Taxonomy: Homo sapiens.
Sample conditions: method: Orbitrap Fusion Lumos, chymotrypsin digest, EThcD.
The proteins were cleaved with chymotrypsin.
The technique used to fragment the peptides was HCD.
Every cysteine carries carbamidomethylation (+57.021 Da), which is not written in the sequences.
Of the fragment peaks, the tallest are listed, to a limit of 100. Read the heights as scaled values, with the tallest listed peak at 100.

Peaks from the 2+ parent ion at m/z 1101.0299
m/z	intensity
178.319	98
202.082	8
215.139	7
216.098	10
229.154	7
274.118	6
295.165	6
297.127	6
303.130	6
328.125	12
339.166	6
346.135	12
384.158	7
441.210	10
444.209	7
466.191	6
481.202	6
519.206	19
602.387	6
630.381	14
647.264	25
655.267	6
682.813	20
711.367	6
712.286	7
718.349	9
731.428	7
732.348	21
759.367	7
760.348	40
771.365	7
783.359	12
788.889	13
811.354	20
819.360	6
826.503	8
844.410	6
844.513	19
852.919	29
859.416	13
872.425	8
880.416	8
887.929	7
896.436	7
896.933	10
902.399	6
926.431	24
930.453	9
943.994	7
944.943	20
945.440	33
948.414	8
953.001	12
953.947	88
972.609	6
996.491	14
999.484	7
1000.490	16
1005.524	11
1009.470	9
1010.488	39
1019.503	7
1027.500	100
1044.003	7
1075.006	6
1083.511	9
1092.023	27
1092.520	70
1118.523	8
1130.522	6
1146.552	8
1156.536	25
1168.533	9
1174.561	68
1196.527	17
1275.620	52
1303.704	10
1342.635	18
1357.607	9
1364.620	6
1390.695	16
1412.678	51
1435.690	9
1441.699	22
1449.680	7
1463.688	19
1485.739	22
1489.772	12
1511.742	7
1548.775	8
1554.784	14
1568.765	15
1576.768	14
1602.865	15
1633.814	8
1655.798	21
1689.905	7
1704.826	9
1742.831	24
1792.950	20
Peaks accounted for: none made
Leading candidate: unassigned